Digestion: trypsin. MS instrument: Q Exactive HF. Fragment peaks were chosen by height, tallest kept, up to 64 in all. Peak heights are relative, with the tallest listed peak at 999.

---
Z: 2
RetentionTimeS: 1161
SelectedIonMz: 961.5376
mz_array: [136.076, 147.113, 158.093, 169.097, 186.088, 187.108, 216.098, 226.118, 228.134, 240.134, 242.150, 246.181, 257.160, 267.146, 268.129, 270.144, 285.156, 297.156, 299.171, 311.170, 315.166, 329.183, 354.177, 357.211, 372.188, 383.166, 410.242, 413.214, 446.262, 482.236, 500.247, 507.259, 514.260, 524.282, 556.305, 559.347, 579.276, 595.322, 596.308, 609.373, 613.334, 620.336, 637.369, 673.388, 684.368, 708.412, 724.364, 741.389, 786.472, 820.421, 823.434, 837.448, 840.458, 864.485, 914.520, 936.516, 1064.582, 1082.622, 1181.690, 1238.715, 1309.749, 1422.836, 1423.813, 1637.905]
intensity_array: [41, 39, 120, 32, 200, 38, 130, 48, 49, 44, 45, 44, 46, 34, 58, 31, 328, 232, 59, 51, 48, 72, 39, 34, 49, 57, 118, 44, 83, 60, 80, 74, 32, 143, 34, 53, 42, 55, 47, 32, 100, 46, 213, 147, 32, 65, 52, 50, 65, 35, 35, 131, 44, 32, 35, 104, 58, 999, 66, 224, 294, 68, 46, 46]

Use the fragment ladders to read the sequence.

The precursor, m/z 961.5376 with charge state 2+, has neutral mass 1921.061 Da.

In the y series, reading runs from the C-terminus and begins at water plus a proton (19.018):
y1 147.113: +128.095 = K
y2 246.181: +99.068 = V
y4 446.262: +200.081 = a gap that may be A + E, or C + P (this step gives no order)
y5 559.347: +113.085 = L/I
y6 673.388: +114.041 = N
y7 786.472: +113.084 = L/I
y ion 1082.622: +296.150 = a gap (residues unknown)
y ion 1181.690: +99.068 = V
y ion 1238.715: +57.025 = G
y ion 1309.749: +71.034 = A
y ion 1422.836: +113.087 = L/I
The whole peptide (MH+) lies 499.23 above the last y ion, matching a gap (residues unknown)

In the b series, reading runs from the N-terminus and begins at a proton (1.007):
b2 186.088: +185.081 = a gap that may be A + N, or G + Q (this step gives no order)
b3 285.156: +99.068 = V
b4 372.188: +87.032 = S
b5 500.247: +128.059 = Q
b6 613.334: +113.087 = L/I
b7 684.368: +71.034 = A
b8 741.389: +57.021 = G
b9 840.458: +99.069 = V

Result: [gap 185.081]VSQLAGV[gap 296.150]LNL[gap 200.081]VK, incomplete where a mass is shown. L is written for L/I.

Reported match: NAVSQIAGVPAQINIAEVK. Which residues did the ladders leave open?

NA accounts for the 185.081 gap (calc. 185.080).
PAQ accounts for the 296.150 gap (calc. 296.148).
AE accounts for the 200.081 gap (calc. 200.080).
Calculated mass 1921.063 Da; observed 1921.061 Da.

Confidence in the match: 99%
Matched peaks: 147.113 y1; 246.181 y2; 446.262 y4; 559.347 y5; 673.388 y6; 786.472 y7; 1082.622 y10; 1181.690 y11; 1238.715 y12; 1309.749 y13; 1422.836 y14; 186.088 b2; 285.156 b3; 372.188 b4; 500.247 b5; 613.334 b6; 684.368 b7; 741.389 b8; 840.458 b9; 357.211 y3-H2O; 267.146 b3-H2O; 268.129 b3-NH3; 354.177 b4-H2O; 482.236 b5-H2O; 595.322 b6-H2O; 596.308 b6-NH3; 724.364 b8-NH3; 823.434 b9-NH3; 158.093 a2; 257.160 a3; 169.097 PA internal; 187.108 VS internal; 216.098 SQ internal; 228.134 IN internal; 242.150 QI internal; 297.156 PAQ internal; 299.171 NIA internal; 311.170 SQI-H2O internal; 315.166 VSQ internal; 329.183 SQI internal; 410.242 PAQI internal; 524.282 PAQIN internal; 637.369 PAQINI internal